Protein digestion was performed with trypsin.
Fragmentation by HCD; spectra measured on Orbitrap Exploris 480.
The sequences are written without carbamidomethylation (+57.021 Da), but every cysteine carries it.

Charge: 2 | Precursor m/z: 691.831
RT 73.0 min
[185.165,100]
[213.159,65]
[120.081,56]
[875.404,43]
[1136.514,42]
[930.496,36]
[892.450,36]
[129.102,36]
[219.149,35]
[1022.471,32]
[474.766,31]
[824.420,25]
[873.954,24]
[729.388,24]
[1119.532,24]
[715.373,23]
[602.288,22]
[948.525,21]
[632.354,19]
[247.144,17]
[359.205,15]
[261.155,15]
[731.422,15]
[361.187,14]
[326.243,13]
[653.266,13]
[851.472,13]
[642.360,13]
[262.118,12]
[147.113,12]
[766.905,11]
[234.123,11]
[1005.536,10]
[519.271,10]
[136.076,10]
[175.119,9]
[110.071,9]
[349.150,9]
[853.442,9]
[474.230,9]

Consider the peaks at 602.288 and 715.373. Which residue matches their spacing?
Gap 113.085: leucine or isoleucine (L/I), residue mass 113.084.

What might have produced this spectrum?
  VFNFCIQDSPR (confidence 99%)

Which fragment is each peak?
120.081	F immonium
875.404	y7
1136.514	y9
219.149	a2
1022.471	y8
715.373	y6
602.288	y5
247.144	b2
359.205	y3
361.187	b3
175.119	y1
474.230	y4

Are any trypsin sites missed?
No.